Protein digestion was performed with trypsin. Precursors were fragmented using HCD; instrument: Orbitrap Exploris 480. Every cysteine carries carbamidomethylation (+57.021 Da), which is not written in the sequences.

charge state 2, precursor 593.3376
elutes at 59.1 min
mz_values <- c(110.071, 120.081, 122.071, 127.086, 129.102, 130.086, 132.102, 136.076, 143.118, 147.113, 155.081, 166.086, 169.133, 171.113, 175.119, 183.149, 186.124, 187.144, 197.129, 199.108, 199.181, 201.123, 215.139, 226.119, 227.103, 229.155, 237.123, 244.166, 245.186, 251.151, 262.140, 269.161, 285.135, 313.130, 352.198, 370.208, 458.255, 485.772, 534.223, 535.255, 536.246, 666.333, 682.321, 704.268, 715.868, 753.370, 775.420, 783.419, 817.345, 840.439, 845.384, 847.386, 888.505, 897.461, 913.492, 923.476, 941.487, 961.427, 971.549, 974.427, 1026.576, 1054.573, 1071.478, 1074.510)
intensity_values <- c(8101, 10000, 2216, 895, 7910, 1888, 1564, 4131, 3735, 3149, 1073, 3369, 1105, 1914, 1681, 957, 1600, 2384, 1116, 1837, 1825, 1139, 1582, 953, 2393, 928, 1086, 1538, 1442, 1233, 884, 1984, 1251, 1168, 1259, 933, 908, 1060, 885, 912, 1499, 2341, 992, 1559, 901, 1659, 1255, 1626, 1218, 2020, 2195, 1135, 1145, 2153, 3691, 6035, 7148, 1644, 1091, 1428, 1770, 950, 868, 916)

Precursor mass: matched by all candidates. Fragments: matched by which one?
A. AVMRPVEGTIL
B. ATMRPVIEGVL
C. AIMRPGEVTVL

Option A, AVMRPVEGTIL.

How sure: 99%
What each peak is: 941.487 [b9], 923.476 [b9-H2O], 143.118 [a2], 913.492 [a9], 840.439 [b8], 171.113 [b2], 1026.576 [a10], 783.419 [b7], 132.102 [y1], 245.186 [y2], 1054.573 [b10], 458.255 [b4]